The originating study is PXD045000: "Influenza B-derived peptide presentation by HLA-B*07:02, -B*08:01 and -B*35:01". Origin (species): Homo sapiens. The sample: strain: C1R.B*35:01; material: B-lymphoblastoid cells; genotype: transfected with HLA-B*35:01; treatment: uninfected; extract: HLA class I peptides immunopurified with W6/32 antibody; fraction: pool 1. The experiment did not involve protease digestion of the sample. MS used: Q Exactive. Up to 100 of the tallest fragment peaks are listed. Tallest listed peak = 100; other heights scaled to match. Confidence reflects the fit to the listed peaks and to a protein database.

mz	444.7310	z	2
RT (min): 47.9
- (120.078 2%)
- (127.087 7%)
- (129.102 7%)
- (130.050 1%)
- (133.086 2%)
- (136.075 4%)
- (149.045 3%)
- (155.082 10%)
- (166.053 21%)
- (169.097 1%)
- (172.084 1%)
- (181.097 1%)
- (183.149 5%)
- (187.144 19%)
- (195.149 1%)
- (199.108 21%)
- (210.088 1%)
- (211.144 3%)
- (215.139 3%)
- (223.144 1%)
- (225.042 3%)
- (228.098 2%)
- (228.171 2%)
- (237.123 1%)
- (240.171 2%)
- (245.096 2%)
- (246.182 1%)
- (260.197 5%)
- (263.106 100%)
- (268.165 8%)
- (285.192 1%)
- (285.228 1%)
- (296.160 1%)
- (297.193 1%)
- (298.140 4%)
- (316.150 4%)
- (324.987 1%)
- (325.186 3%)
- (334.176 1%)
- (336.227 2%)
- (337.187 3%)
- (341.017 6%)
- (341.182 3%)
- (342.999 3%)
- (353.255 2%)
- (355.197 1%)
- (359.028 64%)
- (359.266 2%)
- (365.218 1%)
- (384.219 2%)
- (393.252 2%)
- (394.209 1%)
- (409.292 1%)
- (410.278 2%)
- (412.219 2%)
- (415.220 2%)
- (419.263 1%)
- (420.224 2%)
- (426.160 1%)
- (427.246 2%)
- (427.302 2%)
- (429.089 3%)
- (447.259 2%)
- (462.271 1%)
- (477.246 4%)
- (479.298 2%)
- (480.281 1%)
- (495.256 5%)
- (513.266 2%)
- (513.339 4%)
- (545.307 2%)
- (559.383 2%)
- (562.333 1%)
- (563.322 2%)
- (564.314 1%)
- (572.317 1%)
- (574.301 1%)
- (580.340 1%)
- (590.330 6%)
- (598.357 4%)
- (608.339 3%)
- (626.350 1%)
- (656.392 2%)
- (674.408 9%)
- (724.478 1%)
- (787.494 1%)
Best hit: GPLGSTIPM[Oxidation]
Estimated confidence: near certain
Elemental formula: C38H65N9O13S
Cleavages seen: 7 of 8
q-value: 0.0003
Source protein: DAZ-associated protein 2 (DAZAP2, Q15038)
Residues: 81-89
Precursor neutral mass: 887.447 Da
Residues whose order the peaks leave open: G1-P2
Peak labels:
  127.09 a(2)
  155.08 b(2)
  166.05 y(1)
  199.11 y(2)-64
  240.17 a(3)
  245.10 y(2)-18
  263.11 y(2)
  268.17 b(3)
  297.19 a(4)
  325.19 b(4)
  355.20 internal-PLGS
  394.21 b(5)-18
  412.22 b(5)
  495.26 b(6)-18
  513.27 b(6)
  598.36 a(7)
  608.34 b(7)-18
  626.35 b(7)